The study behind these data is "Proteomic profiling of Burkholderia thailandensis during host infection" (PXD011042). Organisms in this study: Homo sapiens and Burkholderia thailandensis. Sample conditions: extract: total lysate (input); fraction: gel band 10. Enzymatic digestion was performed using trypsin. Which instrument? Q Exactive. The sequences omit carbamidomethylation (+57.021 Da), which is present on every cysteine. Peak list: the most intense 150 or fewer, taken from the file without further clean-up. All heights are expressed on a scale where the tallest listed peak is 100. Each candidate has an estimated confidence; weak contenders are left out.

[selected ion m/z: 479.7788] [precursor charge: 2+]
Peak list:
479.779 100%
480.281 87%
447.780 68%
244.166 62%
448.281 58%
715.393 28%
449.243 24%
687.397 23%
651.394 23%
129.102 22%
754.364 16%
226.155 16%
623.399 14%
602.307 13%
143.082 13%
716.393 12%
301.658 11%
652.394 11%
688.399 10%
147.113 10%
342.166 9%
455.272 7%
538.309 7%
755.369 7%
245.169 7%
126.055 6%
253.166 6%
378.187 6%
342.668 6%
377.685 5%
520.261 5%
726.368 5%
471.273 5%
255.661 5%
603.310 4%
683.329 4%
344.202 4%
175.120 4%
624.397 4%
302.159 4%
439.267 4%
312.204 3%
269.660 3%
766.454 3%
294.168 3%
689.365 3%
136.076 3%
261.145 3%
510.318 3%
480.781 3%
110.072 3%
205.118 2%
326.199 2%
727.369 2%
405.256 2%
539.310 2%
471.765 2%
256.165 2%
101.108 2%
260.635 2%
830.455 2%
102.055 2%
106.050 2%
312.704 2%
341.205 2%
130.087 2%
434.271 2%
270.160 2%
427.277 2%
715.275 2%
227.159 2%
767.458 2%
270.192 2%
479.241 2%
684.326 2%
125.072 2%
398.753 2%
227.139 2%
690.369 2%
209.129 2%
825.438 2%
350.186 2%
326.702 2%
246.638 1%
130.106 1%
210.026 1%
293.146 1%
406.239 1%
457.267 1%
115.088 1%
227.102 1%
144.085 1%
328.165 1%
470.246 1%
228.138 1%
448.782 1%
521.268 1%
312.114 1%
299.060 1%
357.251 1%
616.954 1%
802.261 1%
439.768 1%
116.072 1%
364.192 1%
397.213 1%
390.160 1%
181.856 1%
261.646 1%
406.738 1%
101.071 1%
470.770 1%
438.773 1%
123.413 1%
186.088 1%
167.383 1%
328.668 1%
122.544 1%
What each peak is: 101.07 imm. Q, 101.11 imm. K, 129.10 y1-H2O, 130.09 y1-NH3, 130.11 y1-H2O isotope, 147.11 y1, 226.16 y2-H2O, 227.14 y2-NH3, 227.16 y2-H2O isotope, 228.14 b4++, 244.17 y2, 245.17 y2 isotope, 253.17 b2-NH3, 270.19 b2, 293.15 b5-NH3++, 301.66 b5++, 302.16 b5++ isotope, 357.25 y3, 427.28 a4, 447.78 p-CH4SO++, 448.28 p-CH4SO++ isotope, 448.78 p-CH4SO++ 2nd isotope, 455.27 b4, 470.77 p-H2O++, 479.78 p++, 480.28 p++ isotope, 480.78 p++ 2nd isotope, 538.31 b5-CH4SO, 539.31 b5-CH4SO isotope, 602.31 b5, 603.31 b5 isotope, 651.39 b6-CH4SO, 652.39 b6-CH4SO isotope, 687.40 a6, 688.40 a6 isotope, 689.37 y6, 690.37 y6 isotope, 715.39 b6, 716.39 b6 isotope
Interpretation: IRGQM[+15.9949]LPK (secure)
Monoisotopic mass: 957.5430 Da; Explained intensity: 71%; Backbone bonds with an ion: 5 of 7; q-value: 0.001; Source protein: Small ribosomal subunit protein bS21B (rpsU2, Q2T7N1); Protein's organism: Burkholderia thailandensis; Order not fixed by the main ion series: I1-R2, G3-Q4